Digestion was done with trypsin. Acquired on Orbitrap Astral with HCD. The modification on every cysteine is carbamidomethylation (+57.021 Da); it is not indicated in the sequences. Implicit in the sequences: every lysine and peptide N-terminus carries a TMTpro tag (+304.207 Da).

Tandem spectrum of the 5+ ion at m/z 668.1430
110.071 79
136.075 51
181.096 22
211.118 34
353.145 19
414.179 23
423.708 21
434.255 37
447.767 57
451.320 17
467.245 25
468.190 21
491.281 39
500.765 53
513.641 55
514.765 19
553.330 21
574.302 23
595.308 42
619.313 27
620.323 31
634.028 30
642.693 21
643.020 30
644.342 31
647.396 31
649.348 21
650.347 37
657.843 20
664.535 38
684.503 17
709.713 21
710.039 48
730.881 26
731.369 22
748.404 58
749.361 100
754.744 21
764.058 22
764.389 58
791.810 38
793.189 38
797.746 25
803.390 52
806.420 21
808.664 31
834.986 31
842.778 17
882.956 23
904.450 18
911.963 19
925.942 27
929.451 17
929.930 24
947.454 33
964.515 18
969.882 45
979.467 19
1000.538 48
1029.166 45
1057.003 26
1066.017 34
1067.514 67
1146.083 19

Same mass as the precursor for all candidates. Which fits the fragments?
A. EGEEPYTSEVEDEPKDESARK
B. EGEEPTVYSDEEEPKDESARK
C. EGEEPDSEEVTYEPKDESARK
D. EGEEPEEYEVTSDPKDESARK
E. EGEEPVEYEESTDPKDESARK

EGEEPTVYSDEEEPKDESARK, choice B. Counting the matched b and y ions gives 7 for A, 12 for B, 7 for C, 7 for D and 7 for E.

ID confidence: 99%
Matched peaks:
* 136.075 = Imm-Y
* 434.255 = b1
* 447.767 = y5++
* 451.320 = y1
* 491.281 = b2
* 513.641 = y8+++
* 620.323 = b3
* 642.693 = y11+++
* 664.535 = p-H2O^5
* 710.039 = y13+++
* 749.361 = b4
* 764.389 = y14+++
* 929.451 = b6-H2O
* 947.454 = b6
* 1146.083 = y14++